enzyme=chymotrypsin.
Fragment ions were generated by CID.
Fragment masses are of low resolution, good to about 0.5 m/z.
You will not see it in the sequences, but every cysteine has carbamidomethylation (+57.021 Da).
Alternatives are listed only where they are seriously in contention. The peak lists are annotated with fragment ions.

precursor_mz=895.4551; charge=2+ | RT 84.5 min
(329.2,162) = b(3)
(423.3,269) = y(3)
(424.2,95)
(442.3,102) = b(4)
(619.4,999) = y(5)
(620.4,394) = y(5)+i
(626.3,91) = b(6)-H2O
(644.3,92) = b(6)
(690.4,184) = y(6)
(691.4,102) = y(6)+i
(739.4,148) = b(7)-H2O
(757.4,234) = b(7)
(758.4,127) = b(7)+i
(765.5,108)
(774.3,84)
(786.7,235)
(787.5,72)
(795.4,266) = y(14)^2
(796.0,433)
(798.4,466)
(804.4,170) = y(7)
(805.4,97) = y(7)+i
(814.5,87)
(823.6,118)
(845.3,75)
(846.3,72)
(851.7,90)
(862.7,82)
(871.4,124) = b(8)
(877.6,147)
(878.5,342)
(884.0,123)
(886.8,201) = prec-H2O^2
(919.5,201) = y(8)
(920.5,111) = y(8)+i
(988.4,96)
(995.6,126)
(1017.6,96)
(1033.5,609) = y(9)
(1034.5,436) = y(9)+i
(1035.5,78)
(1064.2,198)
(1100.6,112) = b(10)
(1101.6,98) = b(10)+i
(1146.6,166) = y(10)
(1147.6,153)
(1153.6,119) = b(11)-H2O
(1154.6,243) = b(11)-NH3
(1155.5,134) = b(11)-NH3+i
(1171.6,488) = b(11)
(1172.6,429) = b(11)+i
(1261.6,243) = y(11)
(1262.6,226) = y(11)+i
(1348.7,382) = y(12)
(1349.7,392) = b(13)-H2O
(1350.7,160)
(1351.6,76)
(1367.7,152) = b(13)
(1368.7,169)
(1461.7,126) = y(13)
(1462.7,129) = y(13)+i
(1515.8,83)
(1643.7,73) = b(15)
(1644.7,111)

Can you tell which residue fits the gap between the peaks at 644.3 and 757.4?
Gap of 113.1 observed, consistent with residue mass 113.1 for leucine or isoleucine (L/I).

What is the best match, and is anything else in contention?
SIQISDINDNAPVFEK
Posterior probability: 0.99

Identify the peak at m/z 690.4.
m/z 690.4 is y(6): the last 6 residues (APVFEK), charge 1+.